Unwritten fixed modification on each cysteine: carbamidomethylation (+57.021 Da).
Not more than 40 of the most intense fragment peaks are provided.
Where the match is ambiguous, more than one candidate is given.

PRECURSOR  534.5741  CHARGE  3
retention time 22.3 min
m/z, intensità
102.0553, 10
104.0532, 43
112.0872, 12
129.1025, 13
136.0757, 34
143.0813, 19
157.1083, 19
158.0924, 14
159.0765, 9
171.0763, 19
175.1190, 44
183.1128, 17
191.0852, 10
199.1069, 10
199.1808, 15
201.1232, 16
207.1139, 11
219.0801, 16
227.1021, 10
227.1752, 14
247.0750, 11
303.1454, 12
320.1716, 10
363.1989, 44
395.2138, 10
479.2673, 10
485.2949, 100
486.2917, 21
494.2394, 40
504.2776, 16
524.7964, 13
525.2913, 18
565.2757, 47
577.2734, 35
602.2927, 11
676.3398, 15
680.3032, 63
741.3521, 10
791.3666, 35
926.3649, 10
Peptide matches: {"YRQEVN(deam)MDAMSTR": "99%"}
Mods: deamidation on N6 | Monoisotopic mass: 1600.6974 Da | Error: +1.9 ppm | Bond coverage: 9 of 12 | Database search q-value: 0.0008 | Neutral mass: 1600.700 Da | Residues whose order the peaks leave open: Y1-R2, Q3-E4, S11-T12
Labelled peaks:
680.3032,y6
565.2757,y5
175.1190,y1
363.1989,y3
104.0532,M immonium
494.2394,y4
791.3666,b6
577.2734,b4
136.0757,Y immonium
157.1083,y1-H2O
219.0801,int. MS
676.3398,b5
158.0924,y1-NH3
112.0872,R-NH3 immonium
303.1454,b2-NH3
247.0750,int. N(deam)M
191.0852,int. MS-CO
102.0553,E immonium
320.1716,b2
926.3649,y8

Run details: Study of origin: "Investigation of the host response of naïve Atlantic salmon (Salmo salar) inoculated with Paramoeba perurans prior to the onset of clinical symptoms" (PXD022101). Derived from Salmo salar. Experimental condition: material: blood serum. Enzymatic digestion was performed using trypsin. Instrument: Q Exactive (fragmentation by HCD).